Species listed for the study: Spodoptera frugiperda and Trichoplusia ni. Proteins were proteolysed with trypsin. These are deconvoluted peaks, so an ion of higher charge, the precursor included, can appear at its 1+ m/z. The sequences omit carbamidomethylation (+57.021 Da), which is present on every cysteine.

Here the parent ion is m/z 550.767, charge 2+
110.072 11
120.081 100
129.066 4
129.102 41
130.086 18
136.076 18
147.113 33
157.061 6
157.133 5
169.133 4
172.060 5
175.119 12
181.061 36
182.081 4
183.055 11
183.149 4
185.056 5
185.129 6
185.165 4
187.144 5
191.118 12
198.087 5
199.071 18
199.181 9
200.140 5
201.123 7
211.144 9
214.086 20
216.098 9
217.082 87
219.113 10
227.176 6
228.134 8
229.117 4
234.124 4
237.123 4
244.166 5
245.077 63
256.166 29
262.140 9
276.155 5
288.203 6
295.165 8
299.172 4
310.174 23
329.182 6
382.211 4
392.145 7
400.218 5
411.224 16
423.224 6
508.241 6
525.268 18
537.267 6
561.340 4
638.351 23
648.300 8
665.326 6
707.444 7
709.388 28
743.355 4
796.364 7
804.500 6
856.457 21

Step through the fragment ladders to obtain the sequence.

The precursor at m/z 550.767, charge 2+, has a neutral mass of 1099.519 Da.

From a start of water plus a proton (19.018), the y ions read from the C-terminal end:
y1 147.113: +128.095 = K
y2 310.174: +163.061 = Y
y3 411.224: +101.050 = T
y4 525.268: +114.044 = N
y5 638.351: +113.083 = L/I
y6 709.388: +71.037 = A
y7 856.457: +147.069 = F
The last y ion falls 244.07 short of MH+, which corresponds to maybe D + E, or M(+15.99) + P; order not shown

b series, N-terminal end first, starting from the mass of a proton (1.007):
b2 245.077: +244.070 = maybe D + E, or M(+15.99) + P; order not shown
b3 392.145: +147.068 = F

The steps fix [gap 244.070]FALNTYK, where a mass stands for residues that they leave open. Any L could be I.

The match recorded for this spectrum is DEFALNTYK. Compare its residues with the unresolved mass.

DE weighs 244.070, for the gap of 244.070.
The whole peptide comes to 1099.519 Da, against 1099.519 measured.

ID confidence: 0.99
Marked peaks: Imm-F at 120.081, y1-H2O at 129.102, y1-NH3 at 130.086, Imm-Y at 136.076, y1 at 147.113, internal-AL-CO at 157.133, internal-AL at 185.129, internal-FA-CO at 191.118, internal-NT-H2O at 198.087, internal-LN-CO at 200.140, internal-NT at 216.098, a2 at 217.082, internal-FA at 219.113, internal-LN at 228.134, b2 at 245.077, internal-ALN at 299.172, y2 at 310.174, internal-LNT at 329.182, b3 at 392.145, internal-ALNT at 400.218, y3 at 411.224, y4-NH3 at 508.241, y4 at 525.268, y5 at 638.351, y6 at 709.388, y7 at 856.457